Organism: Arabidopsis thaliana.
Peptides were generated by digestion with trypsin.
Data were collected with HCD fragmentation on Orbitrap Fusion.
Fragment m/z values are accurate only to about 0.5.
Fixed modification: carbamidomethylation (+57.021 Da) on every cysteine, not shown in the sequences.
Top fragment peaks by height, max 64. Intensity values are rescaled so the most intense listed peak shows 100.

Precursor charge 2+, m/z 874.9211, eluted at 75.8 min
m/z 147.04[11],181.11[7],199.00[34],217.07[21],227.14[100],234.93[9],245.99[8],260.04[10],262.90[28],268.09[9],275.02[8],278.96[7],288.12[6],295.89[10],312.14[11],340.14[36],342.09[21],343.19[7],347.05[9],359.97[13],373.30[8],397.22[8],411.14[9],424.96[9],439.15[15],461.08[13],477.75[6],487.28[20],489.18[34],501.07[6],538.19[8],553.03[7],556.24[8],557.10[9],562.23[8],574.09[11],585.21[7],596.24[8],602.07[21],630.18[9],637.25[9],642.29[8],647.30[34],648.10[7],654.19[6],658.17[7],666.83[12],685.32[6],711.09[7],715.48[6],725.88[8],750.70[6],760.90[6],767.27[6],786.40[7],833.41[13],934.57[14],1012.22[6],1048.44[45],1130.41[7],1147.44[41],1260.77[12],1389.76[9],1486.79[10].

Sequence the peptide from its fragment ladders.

The precursor has m/z 874.9211 and charge 2+, which gives a neutral mass of 1747.828 Da.

From the C-terminus, the y series, with water plus one proton (19.018) as its origin:
y1 147.04: +128.02 = K/Q
y2 260.04: +113.00 = L/I
y3 373.30: +113.26 = L/I
y4 487.28: +113.98 = N
y5 647.30: +160.02 = C(+57.02)
y6 833.41: +186.11 = W
y7 934.57: +101.16 = T
y8 1048.44: +113.87 = N
y9 1147.44: +99.00 = V
y10 1260.77: +113.33 = L/I
y11 1389.76: +128.99 = E
y12 1486.79: +97.03 = P
Spacing between the final y ion and MH+: 262.04 = a gap that may be D + F, or D + M(+15.99), or M + M, or V + Y (this step gives no order)

Start at 1.007 (a proton) and follow the b series from the N-terminus:
b2 262.90: +261.89 = a gap that may be D + F, or D + M(+15.99), or M + M, or V + Y (this step gives no order)
b3 359.97: +97.07 = P
b4 489.18: +129.21 = E
b5 602.07: +112.89 = L/I

Putting the steps together: [gap 261.89]PELVNTWCNLL(K/Q). This is not a full sequence. L stands for leucine or isoleucine, which have the same mass.

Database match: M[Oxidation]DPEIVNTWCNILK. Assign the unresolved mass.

261.89 Da is M[Oxidation]D, whose residues add up to 262.062.
Calculated mass 1747.827 Da; observed 1747.828 Da.

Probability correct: 99%
Interpreted peaks: y1 147.04, a2 234.93, b2-NH3 245.99, y2 260.04, b2 262.90, b3-H2O 342.09, b3 359.97, y3 373.30, a4 461.08, y4 487.28, b4 489.18, a5 or y9(2+) 574.09, b5-NH3 585.21, b5 602.07, y5-NH3 630.18, y5 647.30, y6 833.41, y7 934.57, y8 1048.44, y9-NH3 1130.41, y9 1147.44, y10 1260.77, y11 1389.76, y12 1486.79